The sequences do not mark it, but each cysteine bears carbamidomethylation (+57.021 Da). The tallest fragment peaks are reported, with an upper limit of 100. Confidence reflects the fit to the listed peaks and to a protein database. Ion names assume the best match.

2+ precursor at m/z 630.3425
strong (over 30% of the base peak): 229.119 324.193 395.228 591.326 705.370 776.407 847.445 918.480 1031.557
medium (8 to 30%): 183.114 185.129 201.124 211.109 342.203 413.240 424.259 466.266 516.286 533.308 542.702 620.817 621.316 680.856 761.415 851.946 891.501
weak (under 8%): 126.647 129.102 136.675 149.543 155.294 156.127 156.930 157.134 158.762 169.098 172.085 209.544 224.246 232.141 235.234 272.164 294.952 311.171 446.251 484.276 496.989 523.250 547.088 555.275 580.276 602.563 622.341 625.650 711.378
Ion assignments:
m/z 157.134: int(LA-CO)
m/z 185.129: int(LA)
m/z 201.124: a2
m/z 211.109: b2-H2O
m/z 229.119: b2
m/z 232.141: y2
m/z 311.171: int(NPV)
m/z 324.193: b3-H2O
m/z 342.203: b3
m/z 395.228: b4-H2O
m/z 413.240: b4
m/z 466.266: b5-H2O
m/z 484.276: b5
m/z 516.286: y10 2+
m/z 591.326: y5
m/z 705.370: y6
m/z 776.407: y7
m/z 847.445: y8
m/z 918.480: y9
m/z 1031.557: y10
Possible peptides:
1) (ac)-SVLAAANPVYGR (confidence 99%)
Precursor error: +2.7 ppm
Explained intensity: 76%
Cleavages seen: 7 of 11
Source protein: DNA replication licensing factor MCM3 (MCM3, P25205)
Position in protein: 447-458
Neutral mass: 1258.670 Da

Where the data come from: The analysed material came from Homo sapiens. Ions fragmented via HCD.